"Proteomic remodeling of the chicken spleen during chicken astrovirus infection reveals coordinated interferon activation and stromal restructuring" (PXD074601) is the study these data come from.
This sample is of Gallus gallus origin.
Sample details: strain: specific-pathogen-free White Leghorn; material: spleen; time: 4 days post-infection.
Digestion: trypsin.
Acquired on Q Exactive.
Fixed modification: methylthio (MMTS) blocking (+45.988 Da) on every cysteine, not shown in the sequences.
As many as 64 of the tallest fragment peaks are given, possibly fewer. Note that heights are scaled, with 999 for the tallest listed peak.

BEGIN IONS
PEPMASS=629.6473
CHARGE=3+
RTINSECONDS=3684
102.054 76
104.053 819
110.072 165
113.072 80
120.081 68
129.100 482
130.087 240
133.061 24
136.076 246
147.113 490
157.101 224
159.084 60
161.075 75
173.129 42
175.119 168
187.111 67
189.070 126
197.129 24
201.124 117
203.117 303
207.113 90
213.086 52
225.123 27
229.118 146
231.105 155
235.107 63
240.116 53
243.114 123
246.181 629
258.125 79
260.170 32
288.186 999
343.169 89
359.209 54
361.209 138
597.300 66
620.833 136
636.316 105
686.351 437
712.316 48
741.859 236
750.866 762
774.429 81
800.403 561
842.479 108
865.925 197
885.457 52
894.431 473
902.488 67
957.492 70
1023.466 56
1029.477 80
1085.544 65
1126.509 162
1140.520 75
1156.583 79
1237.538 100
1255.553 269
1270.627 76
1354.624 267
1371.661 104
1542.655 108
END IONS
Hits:
* VGMVETNAQDRPLDDVK - 99%
Formula: C78H131N23O29S | Explained intensity: 57% | From protein: Peptidyl-prolyl cis-trans isomerase (PPIL1, A0A1D5PW44) | Protein's organism: Gallus gallus | Measured neutral mass: 1885.920 Da | Stretches of unproven order: R11-D14
Peaks accounted for: 104.053 (imm(M)); 750.866 (y13^2+); 246.181 (y2); 800.403 (y14^2+); 147.113 (y1); 129.100 (a2); 894.431 (y16^2+); 686.351 (y12^2+); 130.087 (y1-NH3); 741.859 (y13-H2O^2+); 865.925 (y15^2+); 229.118 (int. VE); 361.209 (y3); 189.070 (int. GM); 201.124 (int. VE-CO); 842.479 (y7); 1371.661 (y12); 1156.583 (y10); 102.054 (imm(E)); 1270.627 (y11); 161.075 (int. GM-CO); 957.492 (y8); 1085.544 (y9)